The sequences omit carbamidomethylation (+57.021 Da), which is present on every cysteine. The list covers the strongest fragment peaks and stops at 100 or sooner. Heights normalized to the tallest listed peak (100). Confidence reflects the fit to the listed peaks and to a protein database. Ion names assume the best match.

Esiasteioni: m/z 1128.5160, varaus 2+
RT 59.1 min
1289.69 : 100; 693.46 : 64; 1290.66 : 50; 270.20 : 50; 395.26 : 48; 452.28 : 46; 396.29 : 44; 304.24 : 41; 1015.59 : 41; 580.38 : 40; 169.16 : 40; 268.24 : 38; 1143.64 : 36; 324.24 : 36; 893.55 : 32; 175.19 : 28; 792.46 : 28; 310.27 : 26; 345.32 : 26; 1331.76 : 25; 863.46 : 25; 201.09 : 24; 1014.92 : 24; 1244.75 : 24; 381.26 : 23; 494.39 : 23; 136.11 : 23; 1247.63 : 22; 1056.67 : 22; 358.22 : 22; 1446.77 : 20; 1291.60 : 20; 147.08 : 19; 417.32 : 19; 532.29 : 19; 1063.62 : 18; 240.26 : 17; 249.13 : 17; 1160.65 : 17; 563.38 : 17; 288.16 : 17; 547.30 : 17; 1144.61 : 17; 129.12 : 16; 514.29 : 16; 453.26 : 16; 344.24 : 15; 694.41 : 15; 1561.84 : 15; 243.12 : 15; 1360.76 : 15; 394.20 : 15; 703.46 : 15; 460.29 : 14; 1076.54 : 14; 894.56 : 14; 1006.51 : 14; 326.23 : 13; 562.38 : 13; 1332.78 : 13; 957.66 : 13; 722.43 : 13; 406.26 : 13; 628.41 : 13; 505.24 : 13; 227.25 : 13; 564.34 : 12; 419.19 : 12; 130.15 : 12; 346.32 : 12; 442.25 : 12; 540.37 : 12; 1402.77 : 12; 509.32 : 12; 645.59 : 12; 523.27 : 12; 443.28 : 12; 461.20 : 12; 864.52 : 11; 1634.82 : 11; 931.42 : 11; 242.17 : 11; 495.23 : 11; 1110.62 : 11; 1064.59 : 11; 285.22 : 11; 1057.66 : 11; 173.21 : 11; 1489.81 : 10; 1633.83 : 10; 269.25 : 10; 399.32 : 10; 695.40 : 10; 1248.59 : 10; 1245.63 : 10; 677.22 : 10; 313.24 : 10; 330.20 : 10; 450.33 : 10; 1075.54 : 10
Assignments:
* 310.27 = y(2)+ +YK
* 381.26 = y(3)+ +A
* 452.28 = y(4)+ +A
* 580.38 = y(5)+ +Q
* 693.46 = y(6)+ +L
* 893.55 = y(8)+ +TV
* 1056.67 = y(9)+ +Y
* 1143.64 = y(10)+ +S
* 1244.75 = y(11)+ +T
* 1331.76 = y(12)+ +S
* 1446.77 = y(13)+ +D
* 1561.84 = y(14)+ +D
* 175.19 = b(2)+ +SS
* 288.16 = b(3)+ +I
* 417.32 = b(4)+ +E
* 532.29 = b(5)+ +D
* 129.12 = y(1)-H2O+
* 562.38 = y(5)-H2O+
* 270.20 = b(3)-H2O+
* 399.32 = b(4)-H2O+
* 514.29 = b(5)-H2O+
* 147.08 = y(1)+ or a(2)+
* 563.38 = y(5)-NH3+ or y(10)-H2O++
* 792.46 = y(7)+ or b(7)-H2O+
* 136.11 = imm(Y)
* 453.26 = y(4)+ isotope
* 694.41 = y(6)+ isotope
* 894.56 = y(8)+ isotope
* 1057.66 = y(9)+ isotope
* 1144.61 = y(10)+ isotope
* 1245.63 = y(11)+ isotope
* 1332.78 = y(12)+ isotope
Best candidate: SSIEDYDDSTSYTVLQAAYK, probability 0.99
Molecular formula: C98H146N22O39; Calculated mass: 2255.0118 Da; Error: +2.5 ppm; Share of listed intensity explained: 37%; Measured neutral mass: 2255.017 Da; Order not shown by the fragments: T13-V14, Y19-K20

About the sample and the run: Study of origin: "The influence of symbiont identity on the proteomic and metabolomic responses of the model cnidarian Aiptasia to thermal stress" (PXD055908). Species of origin: Exaiptasia diaphana. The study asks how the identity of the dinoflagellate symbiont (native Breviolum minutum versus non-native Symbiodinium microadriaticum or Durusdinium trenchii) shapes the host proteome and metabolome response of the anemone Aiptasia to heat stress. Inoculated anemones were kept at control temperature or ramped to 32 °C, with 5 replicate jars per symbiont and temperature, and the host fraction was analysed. Sample details: material: host tissue fraction (symbionts removed). Enzymatic digestion was performed using trypsin. Instrument = Orbitrap Fusion Lumos; fragmentation = HCD. Fragment masses are of low resolution, good to about 0.5 m/z.